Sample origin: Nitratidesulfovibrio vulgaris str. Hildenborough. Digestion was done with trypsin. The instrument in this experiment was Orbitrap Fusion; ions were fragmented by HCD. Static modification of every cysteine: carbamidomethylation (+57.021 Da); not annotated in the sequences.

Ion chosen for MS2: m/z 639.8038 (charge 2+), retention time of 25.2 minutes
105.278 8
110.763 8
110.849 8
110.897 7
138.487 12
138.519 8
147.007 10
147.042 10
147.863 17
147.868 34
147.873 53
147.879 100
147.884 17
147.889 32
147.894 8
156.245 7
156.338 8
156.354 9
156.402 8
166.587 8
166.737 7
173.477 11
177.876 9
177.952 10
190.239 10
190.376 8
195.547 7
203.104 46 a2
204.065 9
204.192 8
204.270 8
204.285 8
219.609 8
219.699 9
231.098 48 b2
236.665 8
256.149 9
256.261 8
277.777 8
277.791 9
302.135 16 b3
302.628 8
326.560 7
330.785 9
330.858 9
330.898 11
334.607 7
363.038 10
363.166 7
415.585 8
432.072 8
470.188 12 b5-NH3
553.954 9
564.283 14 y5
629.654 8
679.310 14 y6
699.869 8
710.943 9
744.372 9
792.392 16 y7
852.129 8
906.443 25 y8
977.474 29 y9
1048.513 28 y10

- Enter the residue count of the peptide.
  Peptide length = 12 residues.

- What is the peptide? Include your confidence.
  TEAANLDASMQK [99%]